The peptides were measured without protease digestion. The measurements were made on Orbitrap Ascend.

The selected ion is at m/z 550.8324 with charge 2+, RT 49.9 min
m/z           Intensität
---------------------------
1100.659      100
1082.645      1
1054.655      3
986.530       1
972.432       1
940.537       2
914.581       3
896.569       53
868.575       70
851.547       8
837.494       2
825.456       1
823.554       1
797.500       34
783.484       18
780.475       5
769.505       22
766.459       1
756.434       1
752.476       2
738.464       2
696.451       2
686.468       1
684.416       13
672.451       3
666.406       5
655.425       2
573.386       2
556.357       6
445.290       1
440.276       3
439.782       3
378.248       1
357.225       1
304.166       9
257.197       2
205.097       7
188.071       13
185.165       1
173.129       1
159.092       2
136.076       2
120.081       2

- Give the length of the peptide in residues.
  A total of 9 residues.

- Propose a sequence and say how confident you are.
  VTRAKQIVW (almost certain, 99%)

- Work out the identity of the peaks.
  Imm-W (159.092), a2 (173.129), y1 (205.097), y2 (304.166), b3 (357.225), b8-18^2+ (439.782), b8-17^2+ (440.276), b5 (556.357), b6-18 (666.406), b6 (684.416), a7 (769.505), b7-17 (780.475), b7 (797.500), a8 (868.575), b8 (896.569), precursor (1100.659)

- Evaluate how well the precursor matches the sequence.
  The calculated m/z is 550.8324, so the error is 0.0 ppm.

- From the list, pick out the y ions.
  y1 and y2.

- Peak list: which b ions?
  b3, b5, b6, b7 and b8.

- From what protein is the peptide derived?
  Phosphoglycerate kinase 1 (PGK1, P00558), residues 328 to 336.